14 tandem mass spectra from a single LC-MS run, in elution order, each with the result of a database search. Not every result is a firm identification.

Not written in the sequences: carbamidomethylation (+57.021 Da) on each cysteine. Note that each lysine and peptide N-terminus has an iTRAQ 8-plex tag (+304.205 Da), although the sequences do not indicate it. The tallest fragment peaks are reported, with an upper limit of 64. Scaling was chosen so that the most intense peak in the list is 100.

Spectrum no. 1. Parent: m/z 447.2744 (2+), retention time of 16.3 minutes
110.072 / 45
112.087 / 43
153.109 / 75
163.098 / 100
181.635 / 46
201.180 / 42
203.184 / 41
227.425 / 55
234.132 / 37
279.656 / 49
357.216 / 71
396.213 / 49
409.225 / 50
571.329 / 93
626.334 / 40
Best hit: no peptide assigned

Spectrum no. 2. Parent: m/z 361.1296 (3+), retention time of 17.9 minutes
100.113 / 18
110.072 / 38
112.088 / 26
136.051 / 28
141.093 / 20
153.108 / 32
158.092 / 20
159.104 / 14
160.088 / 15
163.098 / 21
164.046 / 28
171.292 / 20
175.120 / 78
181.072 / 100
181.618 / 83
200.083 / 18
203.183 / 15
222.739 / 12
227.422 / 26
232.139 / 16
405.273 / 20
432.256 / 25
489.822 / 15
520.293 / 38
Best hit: no reliable match

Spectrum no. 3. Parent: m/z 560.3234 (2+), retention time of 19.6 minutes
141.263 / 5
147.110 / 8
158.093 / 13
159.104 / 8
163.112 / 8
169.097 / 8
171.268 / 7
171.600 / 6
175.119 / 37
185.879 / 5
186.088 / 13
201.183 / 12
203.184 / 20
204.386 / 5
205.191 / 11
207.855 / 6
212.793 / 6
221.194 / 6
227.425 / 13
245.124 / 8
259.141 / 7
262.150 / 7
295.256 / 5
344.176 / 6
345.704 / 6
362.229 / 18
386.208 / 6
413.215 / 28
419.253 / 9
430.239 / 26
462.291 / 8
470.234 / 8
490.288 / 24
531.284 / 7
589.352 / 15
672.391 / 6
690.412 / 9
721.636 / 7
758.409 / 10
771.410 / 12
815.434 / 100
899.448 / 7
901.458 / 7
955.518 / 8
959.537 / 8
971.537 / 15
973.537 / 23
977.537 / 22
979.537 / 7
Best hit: GGAVTPASR (prob. 95%)
Precursor error: -2.5 ppm
Fragment matches:
141.263 / 5 ?
147.110 / 8 ?
158.093 / 13 y1-NH3
159.104 / 8 ?
163.112 / 8 ?
169.097 / 8 ?
171.268 / 7 ?
171.600 / 6 ?
175.119 / 37 y1
185.879 / 5 ?
186.088 / 13 ?
201.183 / 12 ?
203.184 / 20 ?
204.386 / 5 ?
205.191 / 11 ?
207.855 / 6 ?
212.793 / 6 ?
221.194 / 6 ?
227.425 / 13 ?
245.124 / 8 y2-NH3
259.141 / 7 ?
262.150 / 7 y2
295.256 / 5 ?
344.176 / 6 ?
345.704 / 6 ?
362.229 / 18 b1
386.208 / 6 ?
413.215 / 28 y4-NH3
419.253 / 9 b2
430.239 / 26 y4
462.291 / 8 a3
470.234 / 8 ?
490.288 / 24 b3
531.284 / 7 y5
589.352 / 15 b4
672.391 / 6 b5-H2O
690.412 / 9 b5
721.636 / 7 ?
758.409 / 10 y8
771.410 / 12 ?
815.434 / 100 ?
899.448 / 7 ?
901.458 / 7 ?
955.518 / 8 ?
959.537 / 8 ?
971.537 / 15 ?
973.537 / 23 ?
977.537 / 22 ?
979.537 / 7 ?

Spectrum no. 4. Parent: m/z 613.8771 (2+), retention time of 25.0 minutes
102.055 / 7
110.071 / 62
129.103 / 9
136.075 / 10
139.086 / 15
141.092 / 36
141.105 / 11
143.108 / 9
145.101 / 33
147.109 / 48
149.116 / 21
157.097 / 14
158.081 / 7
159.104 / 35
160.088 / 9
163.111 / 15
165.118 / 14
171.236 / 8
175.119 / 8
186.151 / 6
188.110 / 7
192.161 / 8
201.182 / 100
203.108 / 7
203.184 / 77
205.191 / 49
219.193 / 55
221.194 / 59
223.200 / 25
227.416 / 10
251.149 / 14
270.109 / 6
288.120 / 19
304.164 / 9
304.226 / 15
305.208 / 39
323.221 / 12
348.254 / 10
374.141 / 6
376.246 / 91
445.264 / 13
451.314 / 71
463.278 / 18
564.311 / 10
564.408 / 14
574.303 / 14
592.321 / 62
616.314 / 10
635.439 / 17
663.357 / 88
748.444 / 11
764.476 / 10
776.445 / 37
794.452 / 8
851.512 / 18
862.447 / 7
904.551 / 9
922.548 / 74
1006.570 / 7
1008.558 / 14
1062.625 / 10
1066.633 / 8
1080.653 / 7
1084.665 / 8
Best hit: unknown

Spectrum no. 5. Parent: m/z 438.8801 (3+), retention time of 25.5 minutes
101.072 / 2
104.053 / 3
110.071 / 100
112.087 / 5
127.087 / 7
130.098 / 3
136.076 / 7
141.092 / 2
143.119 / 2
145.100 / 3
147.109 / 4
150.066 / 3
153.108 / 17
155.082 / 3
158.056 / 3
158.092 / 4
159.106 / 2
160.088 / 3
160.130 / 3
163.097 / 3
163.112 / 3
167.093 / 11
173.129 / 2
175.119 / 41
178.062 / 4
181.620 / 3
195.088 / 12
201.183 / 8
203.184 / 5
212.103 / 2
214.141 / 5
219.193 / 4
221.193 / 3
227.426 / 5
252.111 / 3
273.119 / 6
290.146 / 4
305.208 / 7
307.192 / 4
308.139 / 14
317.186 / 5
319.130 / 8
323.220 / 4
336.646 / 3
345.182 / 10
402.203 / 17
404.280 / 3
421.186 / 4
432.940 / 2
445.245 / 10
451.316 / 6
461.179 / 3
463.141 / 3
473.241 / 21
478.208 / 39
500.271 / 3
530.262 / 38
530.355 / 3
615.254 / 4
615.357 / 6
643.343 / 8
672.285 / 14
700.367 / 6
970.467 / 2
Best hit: no peptide assigned

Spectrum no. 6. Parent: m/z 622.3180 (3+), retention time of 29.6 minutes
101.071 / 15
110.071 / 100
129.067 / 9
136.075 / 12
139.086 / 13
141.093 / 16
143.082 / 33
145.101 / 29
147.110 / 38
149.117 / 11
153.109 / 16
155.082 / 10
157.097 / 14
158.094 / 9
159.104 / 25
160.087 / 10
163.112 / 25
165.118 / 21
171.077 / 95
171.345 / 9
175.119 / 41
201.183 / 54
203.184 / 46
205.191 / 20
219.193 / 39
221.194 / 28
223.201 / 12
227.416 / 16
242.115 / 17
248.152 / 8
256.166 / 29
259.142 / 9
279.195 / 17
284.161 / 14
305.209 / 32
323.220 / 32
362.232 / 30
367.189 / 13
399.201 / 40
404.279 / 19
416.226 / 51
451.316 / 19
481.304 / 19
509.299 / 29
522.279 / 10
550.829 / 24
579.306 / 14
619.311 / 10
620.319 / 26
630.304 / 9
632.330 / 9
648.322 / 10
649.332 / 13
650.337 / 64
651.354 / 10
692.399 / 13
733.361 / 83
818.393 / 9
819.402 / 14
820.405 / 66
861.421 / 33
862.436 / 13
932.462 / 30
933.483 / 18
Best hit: no reliable match

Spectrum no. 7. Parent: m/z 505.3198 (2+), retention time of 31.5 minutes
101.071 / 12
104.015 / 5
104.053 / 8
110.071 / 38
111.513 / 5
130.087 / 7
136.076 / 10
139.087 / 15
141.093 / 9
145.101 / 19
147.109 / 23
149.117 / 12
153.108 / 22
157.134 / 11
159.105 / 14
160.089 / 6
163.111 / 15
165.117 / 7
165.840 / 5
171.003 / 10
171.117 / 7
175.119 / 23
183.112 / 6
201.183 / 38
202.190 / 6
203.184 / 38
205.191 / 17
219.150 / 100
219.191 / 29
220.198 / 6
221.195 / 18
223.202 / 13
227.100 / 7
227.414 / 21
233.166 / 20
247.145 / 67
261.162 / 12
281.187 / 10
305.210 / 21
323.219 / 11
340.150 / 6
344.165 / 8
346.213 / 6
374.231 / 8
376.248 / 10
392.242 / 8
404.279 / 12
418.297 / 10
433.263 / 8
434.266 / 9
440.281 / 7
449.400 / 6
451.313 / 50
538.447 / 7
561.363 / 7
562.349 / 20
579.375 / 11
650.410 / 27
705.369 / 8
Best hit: unknown

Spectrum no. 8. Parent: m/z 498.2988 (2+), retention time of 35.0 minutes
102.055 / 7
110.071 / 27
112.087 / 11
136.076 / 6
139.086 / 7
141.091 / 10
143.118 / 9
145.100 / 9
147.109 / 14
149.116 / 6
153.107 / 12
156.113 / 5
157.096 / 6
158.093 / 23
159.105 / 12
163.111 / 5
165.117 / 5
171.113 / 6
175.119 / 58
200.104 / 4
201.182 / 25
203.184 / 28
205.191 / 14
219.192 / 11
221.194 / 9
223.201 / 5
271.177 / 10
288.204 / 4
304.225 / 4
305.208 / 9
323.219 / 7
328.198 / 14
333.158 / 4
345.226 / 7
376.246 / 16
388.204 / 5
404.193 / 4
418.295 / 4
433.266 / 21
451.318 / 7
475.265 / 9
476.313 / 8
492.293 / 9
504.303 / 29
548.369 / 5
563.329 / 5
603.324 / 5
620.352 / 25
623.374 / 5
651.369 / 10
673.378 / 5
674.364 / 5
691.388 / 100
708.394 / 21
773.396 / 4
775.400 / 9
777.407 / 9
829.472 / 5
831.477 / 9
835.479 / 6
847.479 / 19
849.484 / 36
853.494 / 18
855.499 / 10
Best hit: AGAFGLR (prob. 85%)
Precursor error: -3.6 ppm
Fragment matches:
102.055 / 7 ?
110.071 / 27 ?
112.087 / 11 imm. R-NH3
136.076 / 6 ?
139.086 / 7 ?
141.091 / 10 ?
143.118 / 9 ?
145.100 / 9 ?
147.109 / 14 ?
149.116 / 6 ?
153.107 / 12 ?
156.113 / 5 ?
157.096 / 6 ?
158.093 / 23 y1-NH3
159.105 / 12 ?
163.111 / 5 ?
165.117 / 5 ?
171.113 / 6 ?
175.119 / 58 y1
200.104 / 4 ?
201.182 / 25 ?
203.184 / 28 ?
205.191 / 14 ?
219.192 / 11 ?
221.194 / 9 ?
223.201 / 5 ?
271.177 / 10 y2-NH3
288.204 / 4 y2
304.225 / 4 ?
305.208 / 9 ?
323.219 / 7 ?
328.198 / 14 y3-NH3
333.158 / 4 ?
345.226 / 7 y3
376.246 / 16 b1
388.204 / 5 ?
404.193 / 4 ?
418.295 / 4 ?
433.266 / 21 b2
451.318 / 7 ?
475.265 / 9 y4-NH3
476.313 / 8 a3
492.293 / 9 y4
504.303 / 29 b3
548.369 / 5 ?
563.329 / 5 y5
603.324 / 5 y6-NH3
620.352 / 25 y6
623.374 / 5 ?
651.369 / 10 b4
673.378 / 5 ?
674.364 / 5 ?
691.388 / 100 ?
708.394 / 21 b5
773.396 / 4 ?
775.400 / 9 ?
777.407 / 9 ?
829.472 / 5 ?
831.477 / 9 ?
835.479 / 6 ?
847.479 / 19 ?
849.484 / 36 ?
853.494 / 18 ?
855.499 / 10 ?

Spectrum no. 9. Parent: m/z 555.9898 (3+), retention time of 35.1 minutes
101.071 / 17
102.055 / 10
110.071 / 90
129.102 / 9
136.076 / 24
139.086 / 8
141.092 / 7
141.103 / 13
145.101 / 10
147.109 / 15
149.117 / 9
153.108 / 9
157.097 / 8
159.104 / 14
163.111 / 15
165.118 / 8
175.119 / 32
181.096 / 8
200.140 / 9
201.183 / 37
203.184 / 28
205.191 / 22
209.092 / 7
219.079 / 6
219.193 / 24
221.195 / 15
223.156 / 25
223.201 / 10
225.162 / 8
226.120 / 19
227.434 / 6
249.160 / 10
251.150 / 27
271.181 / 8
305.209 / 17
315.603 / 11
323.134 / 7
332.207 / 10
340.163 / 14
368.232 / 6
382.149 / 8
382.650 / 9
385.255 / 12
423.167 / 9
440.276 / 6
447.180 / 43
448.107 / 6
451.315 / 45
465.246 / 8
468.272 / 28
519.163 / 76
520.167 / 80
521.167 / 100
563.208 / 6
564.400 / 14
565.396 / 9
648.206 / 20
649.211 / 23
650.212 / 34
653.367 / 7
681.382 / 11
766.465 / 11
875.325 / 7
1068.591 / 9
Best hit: YISSQIERPIR (prob. 65%)
Fragment matches:
101.071 / 17 imm. Q
102.055 / 10 imm. E
110.071 / 90 ?
129.102 / 9 ?
136.076 / 24 imm. Y
139.086 / 8 ?
141.092 / 7 ?
141.103 / 13 ?
145.101 / 10 ?
147.109 / 15 ?
149.117 / 9 ?
153.108 / 9 ?
157.097 / 8 ?
159.104 / 14 ?
163.111 / 15 ?
165.118 / 8 ?
175.119 / 32 y1
181.096 / 8 ?
200.140 / 9 ?
201.183 / 37 ?
203.184 / 28 ?
205.191 / 22 ?
209.092 / 7 ?
219.079 / 6 ?
219.193 / 24 ?
221.195 / 15 ?
223.156 / 25 ?
223.201 / 10 ?
225.162 / 8 ?
226.120 / 19 ?
227.434 / 6 ?
249.160 / 10 ?
251.150 / 27 ?
271.181 / 8 y4++
305.209 / 17 ?
315.603 / 11 ?
323.134 / 7 ?
332.207 / 10 ?
340.163 / 14 ?
368.232 / 6 y3-NH3
382.149 / 8 ?
382.650 / 9 ?
385.255 / 12 y3
423.167 / 9 ?
440.276 / 6 a1
447.180 / 43 ?
448.107 / 6 ?
451.315 / 45 ?
465.246 / 8 ?
468.272 / 28 b1
519.163 / 76 ?
520.167 / 80 ?
521.167 / 100 ?
563.208 / 6 ?
564.400 / 14 ?
565.396 / 9 ?
648.206 / 20 ?
649.211 / 23 ?
650.212 / 34 ?
653.367 / 7 y5-NH3
681.382 / 11 b9-NH3++
766.465 / 11 y6-NH3
875.325 / 7 ?
1068.591 / 9 y9-NH3

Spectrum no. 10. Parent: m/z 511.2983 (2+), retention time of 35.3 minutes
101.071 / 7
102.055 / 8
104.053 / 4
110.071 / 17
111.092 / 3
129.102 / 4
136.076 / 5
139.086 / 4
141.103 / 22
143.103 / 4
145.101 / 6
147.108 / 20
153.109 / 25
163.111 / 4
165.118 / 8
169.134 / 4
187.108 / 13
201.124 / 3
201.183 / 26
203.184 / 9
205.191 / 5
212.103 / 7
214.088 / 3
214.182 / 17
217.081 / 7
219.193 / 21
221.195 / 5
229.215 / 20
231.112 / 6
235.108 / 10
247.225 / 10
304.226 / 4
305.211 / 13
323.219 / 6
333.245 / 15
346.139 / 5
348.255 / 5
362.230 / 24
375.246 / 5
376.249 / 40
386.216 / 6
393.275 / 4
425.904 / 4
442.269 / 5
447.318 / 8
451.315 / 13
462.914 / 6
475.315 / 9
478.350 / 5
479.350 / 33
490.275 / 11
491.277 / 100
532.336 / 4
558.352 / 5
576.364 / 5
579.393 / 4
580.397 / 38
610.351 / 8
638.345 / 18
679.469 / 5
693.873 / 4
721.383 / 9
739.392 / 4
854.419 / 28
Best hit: none found

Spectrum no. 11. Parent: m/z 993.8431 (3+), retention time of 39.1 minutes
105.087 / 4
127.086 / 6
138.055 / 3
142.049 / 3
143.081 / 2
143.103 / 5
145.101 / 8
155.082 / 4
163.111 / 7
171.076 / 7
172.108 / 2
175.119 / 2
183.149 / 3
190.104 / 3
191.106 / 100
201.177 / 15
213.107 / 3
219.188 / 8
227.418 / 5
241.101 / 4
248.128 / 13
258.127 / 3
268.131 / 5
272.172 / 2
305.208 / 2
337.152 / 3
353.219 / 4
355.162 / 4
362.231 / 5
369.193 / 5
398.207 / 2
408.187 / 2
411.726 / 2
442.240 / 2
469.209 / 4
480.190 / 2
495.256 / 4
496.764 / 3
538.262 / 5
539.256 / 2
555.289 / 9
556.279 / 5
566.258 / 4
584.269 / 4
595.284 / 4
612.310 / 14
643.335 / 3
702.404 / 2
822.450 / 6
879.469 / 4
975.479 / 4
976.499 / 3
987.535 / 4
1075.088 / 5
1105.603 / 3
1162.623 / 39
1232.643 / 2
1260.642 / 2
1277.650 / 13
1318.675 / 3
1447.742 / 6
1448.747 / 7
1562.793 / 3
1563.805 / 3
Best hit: no confident match

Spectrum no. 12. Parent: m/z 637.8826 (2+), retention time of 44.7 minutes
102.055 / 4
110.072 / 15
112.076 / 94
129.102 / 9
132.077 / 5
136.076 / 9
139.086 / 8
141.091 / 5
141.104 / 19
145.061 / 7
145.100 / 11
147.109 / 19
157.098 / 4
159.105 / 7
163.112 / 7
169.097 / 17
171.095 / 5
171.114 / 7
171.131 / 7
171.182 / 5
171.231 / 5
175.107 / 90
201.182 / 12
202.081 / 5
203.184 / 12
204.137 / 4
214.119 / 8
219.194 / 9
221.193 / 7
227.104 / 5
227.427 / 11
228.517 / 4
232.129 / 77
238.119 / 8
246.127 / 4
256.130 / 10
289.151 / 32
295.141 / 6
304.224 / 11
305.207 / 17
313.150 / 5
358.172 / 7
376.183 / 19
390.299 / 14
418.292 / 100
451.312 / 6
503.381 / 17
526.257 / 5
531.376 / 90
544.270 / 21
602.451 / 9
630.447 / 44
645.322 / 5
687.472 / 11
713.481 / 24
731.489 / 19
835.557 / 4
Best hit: LIVTNQVPS (prob. 30%)
Fragment matches:
102.055 / 4 ?
110.072 / 15 ?
112.076 / 94 ?
129.102 / 9 ?
132.077 / 5 ?
136.076 / 9 ?
139.086 / 8 ?
141.091 / 5 ?
141.104 / 19 ?
145.061 / 7 ?
145.100 / 11 ?
147.109 / 19 ?
157.098 / 4 ?
159.105 / 7 ?
163.112 / 7 ?
169.097 / 17 ?
171.095 / 5 ?
171.114 / 7 ?
171.131 / 7 ?
171.182 / 5 ?
171.231 / 5 ?
175.107 / 90 ?
201.182 / 12 ?
202.081 / 5 ?
203.184 / 12 ?
204.137 / 4 ?
214.119 / 8 ?
219.194 / 9 ?
221.193 / 7 ?
227.104 / 5 ?
227.427 / 11 ?
228.517 / 4 ?
232.129 / 77 ?
238.119 / 8 ?
246.127 / 4 ?
256.130 / 10 ?
289.151 / 32 ?
295.141 / 6 ?
304.224 / 11 ?
305.207 / 17 ?
313.150 / 5 ?
358.172 / 7 ?
376.183 / 19 ?
390.299 / 14 a1
418.292 / 100 b1
451.312 / 6 ?
503.381 / 17 a2
526.257 / 5 y5-H2O
531.376 / 90 b2
544.270 / 21 y5
602.451 / 9 a3
630.447 / 44 b3
645.322 / 5 y6
687.472 / 11 ?
713.481 / 24 b4-H2O
731.489 / 19 b4
835.557 / 4 ?

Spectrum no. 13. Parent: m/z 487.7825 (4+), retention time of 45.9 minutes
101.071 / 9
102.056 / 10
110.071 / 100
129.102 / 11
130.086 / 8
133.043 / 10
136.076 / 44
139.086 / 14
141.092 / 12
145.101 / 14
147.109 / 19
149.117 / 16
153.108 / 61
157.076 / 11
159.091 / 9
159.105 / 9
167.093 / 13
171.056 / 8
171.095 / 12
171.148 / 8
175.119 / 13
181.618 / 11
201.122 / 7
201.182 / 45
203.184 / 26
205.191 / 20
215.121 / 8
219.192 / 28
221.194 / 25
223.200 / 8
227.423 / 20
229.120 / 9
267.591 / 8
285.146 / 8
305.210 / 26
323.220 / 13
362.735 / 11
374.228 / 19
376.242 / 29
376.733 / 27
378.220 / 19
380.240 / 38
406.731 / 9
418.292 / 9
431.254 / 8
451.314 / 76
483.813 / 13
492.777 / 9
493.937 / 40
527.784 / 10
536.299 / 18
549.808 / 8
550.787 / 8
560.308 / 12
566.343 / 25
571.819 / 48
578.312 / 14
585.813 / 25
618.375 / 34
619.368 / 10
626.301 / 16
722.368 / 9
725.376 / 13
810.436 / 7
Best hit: no reliable match

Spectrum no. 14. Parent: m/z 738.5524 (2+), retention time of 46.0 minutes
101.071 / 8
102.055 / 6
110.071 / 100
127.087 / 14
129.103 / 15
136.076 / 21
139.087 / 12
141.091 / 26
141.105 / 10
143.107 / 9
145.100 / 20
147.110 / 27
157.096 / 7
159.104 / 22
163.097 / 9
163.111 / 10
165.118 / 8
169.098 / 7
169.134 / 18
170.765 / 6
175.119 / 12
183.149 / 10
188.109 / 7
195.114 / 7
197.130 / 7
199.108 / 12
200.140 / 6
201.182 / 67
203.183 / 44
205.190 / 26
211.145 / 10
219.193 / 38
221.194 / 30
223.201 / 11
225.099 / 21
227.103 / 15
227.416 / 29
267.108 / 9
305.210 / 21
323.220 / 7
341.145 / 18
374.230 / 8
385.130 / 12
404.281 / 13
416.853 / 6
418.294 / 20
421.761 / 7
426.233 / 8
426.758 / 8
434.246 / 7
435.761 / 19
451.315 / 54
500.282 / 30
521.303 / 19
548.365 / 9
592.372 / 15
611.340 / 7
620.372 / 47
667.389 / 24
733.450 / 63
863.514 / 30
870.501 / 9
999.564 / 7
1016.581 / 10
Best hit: unassigned

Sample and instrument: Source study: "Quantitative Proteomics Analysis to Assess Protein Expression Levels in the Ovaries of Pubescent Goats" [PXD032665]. Origin (species): Capra hircus. The sample: strain: Anhui white goat; material: ovary; itraq mix: prepubertal and pubertal ovaries. Enzyme: trypsin. These spectra were measured on Q Exactive HF.